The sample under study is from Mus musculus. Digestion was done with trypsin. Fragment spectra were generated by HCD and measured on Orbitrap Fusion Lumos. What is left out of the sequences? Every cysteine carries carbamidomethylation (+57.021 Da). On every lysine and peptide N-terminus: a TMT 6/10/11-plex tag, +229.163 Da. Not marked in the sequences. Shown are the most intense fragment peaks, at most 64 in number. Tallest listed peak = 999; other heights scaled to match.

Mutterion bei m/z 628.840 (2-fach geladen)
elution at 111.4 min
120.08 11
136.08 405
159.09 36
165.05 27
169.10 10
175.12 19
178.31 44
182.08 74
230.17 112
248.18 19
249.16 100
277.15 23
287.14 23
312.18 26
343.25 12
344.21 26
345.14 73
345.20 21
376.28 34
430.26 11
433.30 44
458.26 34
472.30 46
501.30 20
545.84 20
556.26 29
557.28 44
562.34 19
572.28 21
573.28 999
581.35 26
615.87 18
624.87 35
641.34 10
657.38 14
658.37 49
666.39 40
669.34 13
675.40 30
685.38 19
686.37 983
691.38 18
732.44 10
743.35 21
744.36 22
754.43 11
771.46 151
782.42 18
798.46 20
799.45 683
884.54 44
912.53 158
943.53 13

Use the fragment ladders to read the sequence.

The precursor's neutral mass is 1255.665 Da, given m/z 628.840 and charge 2+.

b series, N-terminal end first, starting from the mass of a proton (1.007):
b1 344.21: +343.20 = N with the terminal +229.16
b2 458.26: +114.05 = N
b3 573.28: +115.02 = D
b4 686.37: +113.09 = L/I
b5 799.45: +113.08 = L/I
b6 912.53: +113.08 = L/I
From the last b ion to the whole peptide (MH+ - H2O): 326.13 = possibly Y + Y

Together the steps give NNDLLL{326.13}, with each open stretch written as its mass. Mass does not tell L from I, so L stands for either.

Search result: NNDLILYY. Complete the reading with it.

326.13: YY, 326.127 by calculation
Its calculated mass is 1255.665 Da, and the precursor gives 1255.665.

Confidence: 99%
Interpreted peaks: 573.28 = b3, 686.37 = b4, 799.45 = b5, 136.08 = imm Y, 912.53 = b6, 771.46 = a5, 230.17 = cleaved tag, 249.16 = LY-CO internal, 182.08 = y1, 345.14 = y2, 658.37 = a4, 884.54 = a6, 458.26 = b2, 556.26 = b3-NH3, 344.21 = b1, 277.15 = LY internal, 782.42 = b5-NH3, 669.34 = b4-NH3, 430.26 = a2